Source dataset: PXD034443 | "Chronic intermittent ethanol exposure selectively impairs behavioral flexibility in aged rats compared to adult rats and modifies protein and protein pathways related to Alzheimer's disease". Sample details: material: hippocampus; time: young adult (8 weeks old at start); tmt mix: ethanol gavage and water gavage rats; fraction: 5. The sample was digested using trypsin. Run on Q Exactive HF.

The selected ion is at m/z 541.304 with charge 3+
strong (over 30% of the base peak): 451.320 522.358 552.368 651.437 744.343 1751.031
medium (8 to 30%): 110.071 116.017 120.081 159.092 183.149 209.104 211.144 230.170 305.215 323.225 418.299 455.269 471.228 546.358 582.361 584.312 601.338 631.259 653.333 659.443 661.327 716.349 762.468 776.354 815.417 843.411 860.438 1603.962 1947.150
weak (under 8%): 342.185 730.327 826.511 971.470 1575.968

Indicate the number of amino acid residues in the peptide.
Peptide length = 11 residues.

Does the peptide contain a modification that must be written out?
Yep: carbamidomethylation on C6 and a TMTpro tag on K11.

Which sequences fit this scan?
LPLMEC[+57.0215]VQVTK[+304.2071]
Match probability: 0.98

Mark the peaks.
552.37 (y2), 451.32 (y1), 744.34 (b6), 651.44 (y3), 584.31 (b5), 471.23 (internal PLME), 843.41 (b7), 211.14 (b2), 631.26 (internal PLMEC[+57.0215]), 815.42 (a7), 305.22 (intact tag), 183.15 (a2), 762.47 (y4-NH3), 716.35 (a6), 455.27 (b4), 730.33 (internal PLMEC[+57.0215]V), 971.47 (b8), 342.19 (internal PLM)

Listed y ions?
y1, y2 and y3.

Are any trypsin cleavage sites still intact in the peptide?
No missed cleavages.

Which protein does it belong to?
ATP-dependent 6-phosphofructokinase, liver type (Pfkl, P30835), residues 346 to 356 (shared; other genes: 1).